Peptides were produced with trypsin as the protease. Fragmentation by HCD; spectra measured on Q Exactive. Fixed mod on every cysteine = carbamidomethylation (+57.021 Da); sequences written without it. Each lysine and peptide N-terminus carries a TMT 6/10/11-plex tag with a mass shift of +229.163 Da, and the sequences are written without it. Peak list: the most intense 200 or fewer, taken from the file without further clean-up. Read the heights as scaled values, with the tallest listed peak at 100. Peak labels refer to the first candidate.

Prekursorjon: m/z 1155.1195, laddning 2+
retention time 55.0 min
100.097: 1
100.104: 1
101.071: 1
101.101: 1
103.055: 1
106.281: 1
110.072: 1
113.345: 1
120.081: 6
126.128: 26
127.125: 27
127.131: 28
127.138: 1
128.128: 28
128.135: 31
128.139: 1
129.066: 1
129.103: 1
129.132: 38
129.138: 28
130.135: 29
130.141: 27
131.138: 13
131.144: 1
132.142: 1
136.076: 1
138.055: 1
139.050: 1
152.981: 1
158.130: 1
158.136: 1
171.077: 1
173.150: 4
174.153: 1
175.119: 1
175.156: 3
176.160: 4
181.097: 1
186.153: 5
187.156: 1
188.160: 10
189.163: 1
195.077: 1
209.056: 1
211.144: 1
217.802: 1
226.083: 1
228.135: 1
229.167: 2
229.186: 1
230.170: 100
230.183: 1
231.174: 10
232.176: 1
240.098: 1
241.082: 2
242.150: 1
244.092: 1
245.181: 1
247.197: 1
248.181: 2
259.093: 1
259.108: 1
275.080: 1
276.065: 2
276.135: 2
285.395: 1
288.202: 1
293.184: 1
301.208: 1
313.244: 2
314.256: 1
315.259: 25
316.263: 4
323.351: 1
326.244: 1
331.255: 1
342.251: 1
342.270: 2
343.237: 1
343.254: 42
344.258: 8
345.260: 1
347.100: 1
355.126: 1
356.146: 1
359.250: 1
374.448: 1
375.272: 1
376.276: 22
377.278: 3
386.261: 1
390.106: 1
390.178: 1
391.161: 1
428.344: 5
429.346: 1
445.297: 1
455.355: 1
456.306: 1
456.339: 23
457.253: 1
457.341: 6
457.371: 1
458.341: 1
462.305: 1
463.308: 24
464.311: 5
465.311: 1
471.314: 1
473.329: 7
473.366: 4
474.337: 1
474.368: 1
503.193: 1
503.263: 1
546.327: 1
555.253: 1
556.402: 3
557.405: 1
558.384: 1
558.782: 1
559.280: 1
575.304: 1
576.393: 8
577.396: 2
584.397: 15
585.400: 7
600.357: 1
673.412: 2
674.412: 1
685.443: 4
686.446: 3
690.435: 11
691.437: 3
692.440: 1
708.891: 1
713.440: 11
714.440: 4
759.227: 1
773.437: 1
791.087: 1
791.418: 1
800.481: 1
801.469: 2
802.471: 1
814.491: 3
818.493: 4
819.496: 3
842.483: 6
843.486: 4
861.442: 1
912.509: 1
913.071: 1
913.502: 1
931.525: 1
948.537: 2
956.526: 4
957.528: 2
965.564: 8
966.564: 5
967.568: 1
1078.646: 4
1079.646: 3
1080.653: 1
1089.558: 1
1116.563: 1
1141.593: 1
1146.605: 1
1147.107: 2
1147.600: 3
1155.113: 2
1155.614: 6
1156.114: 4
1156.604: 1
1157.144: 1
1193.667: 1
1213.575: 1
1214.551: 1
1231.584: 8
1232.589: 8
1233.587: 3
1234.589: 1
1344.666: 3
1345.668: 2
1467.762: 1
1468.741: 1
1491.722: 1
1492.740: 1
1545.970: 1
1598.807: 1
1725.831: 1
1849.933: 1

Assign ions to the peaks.
- 101.071: Imm-Q
- 120.081: Imm-F
- 126.128: tag reporter
- 127.125: tag reporter
- 127.131: tag reporter
- 127.138: tag reporter
- 128.128: tag reporter
- 128.135: tag reporter
- 128.139: tag reporter
- 129.132: tag reporter
- 129.138: tag reporter
- 130.135: tag reporter
- 130.141: tag reporter
- 131.138: tag reporter
- 131.144: tag reporter
- 132.142: tag reporter M+1
- 226.083: internal EN-H2O
- 228.135: internal NL
- 230.170: cleaved tag
- 231.174: cleaved tag M+1
- 232.176: cleaved tag M+2
- 241.082: internal EE-H2O
- 242.150: internal LQ
- 244.092: internal EN
- 259.093: internal EE
- 275.080: internal NC
- 276.065: internal CD
- 276.135: internal FQ
- 315.259: a1
- 316.263: a1 M+1
- 343.254: b1
- 344.258: b1 M+1
- 345.260: b1 M+2
- 359.250: y1-NH3
- 376.276: y1
- 377.278: y1 M+1
- 390.106: internal NCD
- 390.178: internal FQN
- 428.344: a2
- 429.346: a2 M+1
- 445.297: y2-H2O
- 456.339: b2
- 457.341: b2 M+1
- 458.341: b2 M+2
- 463.308: y2
- 464.311: y2 M+1
- 465.311: y2 M+2
- 503.193: internal NCDI
- 503.263: internal IFQN
- 556.402: a3
- 557.405: a3 M+1
- 558.384: y3-H2O
- 576.393: y3
- 577.396: y3 M+1
- 584.397: b3
- 585.400: b3 M+1
- 673.412: y4-NH3
- 674.412: y4-NH3 M+1
- 685.443: a4
- 686.446: a4 M+1
- 690.435: y4
- 691.437: y4 M+1
- 692.440: y4 M+2
- 713.440: b4
- 714.440: b4 M+1
- 800.481: y5-H2O
- 801.469: y5-NH3
- 802.471: y5-NH3 M+1
- 814.491: a5
- 818.493: y5
- 819.496: y5 M+1
- 842.483: b5
- 843.486: b5 M+1
- 948.537: y6-NH3
- 956.526: b6
- 957.528: b6 M+1
- 965.564: y6
- 966.564: y6 M+1
- 967.568: y6 M+2
- 1078.646: y7
- 1079.646: y7 M+1
- 1080.653: y7 M+2
- 1116.563: b7
- 1146.605: precursor-NH3^2
- 1147.107: precursor-NH3^2 M+1
- 1147.600: precursor-NH3^2 M+2
- 1155.113: precursor^2
- 1193.667: y8
- 1213.575: b8-H2O
- 1214.551: b8-NH3
- 1231.584: b8
- 1232.589: b8 M+1
- 1233.587: b8 M+2
- 1234.589: b8 M+3
- 1344.666: b9
- 1345.668: b9 M+1
- 1725.831: y12

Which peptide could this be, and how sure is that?
1. LLQEENCDIFQNLSK: 0.99

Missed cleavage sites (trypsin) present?
Zero.

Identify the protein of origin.
3',5'-cyclic-AMP phosphodiesterase 4A (Pde4a, O89084), residues 499 to 513.

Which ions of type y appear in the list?
y1, y2, y3, y4, y5, y6, y7, y8 and y12.

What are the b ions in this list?
b1, b2, b3, b4, b5, b6, b7, b8 and b9.